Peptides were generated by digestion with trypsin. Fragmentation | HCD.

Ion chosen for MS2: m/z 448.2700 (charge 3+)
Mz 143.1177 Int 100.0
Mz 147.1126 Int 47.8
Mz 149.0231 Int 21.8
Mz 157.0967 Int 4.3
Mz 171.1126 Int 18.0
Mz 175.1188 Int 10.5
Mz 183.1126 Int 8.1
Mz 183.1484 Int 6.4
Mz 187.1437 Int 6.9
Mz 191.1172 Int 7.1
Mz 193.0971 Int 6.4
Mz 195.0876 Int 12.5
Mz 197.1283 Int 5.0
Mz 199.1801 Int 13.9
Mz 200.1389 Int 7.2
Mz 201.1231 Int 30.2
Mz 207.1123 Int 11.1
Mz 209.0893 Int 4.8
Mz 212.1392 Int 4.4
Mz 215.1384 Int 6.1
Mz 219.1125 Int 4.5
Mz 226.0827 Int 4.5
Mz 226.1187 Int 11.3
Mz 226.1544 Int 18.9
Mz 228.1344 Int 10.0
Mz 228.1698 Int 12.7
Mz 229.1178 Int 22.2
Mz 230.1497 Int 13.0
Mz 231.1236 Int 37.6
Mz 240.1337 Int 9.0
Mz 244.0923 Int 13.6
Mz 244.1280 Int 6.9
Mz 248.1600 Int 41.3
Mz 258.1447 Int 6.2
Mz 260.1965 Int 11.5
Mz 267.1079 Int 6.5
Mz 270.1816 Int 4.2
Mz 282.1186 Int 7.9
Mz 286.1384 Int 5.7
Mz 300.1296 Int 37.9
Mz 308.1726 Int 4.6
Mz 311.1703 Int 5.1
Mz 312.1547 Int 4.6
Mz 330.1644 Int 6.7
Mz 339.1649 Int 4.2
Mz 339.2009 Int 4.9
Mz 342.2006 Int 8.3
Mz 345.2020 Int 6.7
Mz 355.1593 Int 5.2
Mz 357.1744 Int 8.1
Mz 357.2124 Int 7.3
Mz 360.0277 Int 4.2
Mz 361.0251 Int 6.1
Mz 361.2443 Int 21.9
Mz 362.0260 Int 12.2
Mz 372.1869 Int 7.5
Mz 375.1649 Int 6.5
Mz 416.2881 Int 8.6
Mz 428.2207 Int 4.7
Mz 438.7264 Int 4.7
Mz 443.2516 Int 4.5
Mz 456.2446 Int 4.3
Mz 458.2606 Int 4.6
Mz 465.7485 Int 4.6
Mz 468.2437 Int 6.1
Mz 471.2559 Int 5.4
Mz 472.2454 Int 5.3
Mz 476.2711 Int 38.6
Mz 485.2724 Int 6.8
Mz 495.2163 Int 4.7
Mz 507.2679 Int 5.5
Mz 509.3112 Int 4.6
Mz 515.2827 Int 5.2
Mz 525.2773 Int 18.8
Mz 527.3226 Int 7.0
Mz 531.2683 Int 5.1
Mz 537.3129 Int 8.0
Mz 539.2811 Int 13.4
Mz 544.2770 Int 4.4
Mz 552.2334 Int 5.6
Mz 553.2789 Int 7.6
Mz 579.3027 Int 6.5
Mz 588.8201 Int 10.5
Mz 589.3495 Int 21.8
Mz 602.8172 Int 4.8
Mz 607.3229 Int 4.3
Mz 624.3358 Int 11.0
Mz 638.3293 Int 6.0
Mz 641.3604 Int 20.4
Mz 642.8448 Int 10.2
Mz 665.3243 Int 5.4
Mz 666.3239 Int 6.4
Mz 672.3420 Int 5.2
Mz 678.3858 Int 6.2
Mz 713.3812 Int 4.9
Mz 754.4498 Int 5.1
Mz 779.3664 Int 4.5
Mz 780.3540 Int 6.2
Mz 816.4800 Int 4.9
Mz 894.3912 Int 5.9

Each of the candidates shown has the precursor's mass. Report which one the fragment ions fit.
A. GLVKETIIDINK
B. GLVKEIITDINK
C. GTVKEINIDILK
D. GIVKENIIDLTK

Answer: D, GIVKENIIDLTK. Looking at matched b and y ions, we get 6 for A, 6 for B, 5 for C and 12 for D.

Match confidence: 99%
What each peak is:
mz,ion
143.1177,a2
147.1126,y1
171.1126,b2
230.1497,y2-18
248.1600,y2
270.1816,b3
312.1547,internal DLT-18
330.1644,internal DLT
339.1649,internal ENI-18
339.2009,internal VKE-18
342.2006,internal IID
357.1744,internal ENI
357.2124,internal VKE
361.2443,y3
372.1869,internal KEN
443.2516,internal IDLT
456.2446,internal NIID
458.2606,y4-18
471.2559,internal VKEN
476.2711,y4
485.2724,internal KENI
509.3112,b5-18
527.3226,b5
537.3129,y9(2+)
589.3495,y5
624.3358,b6-17
641.3604,b6
754.4498,b7
816.4800,y7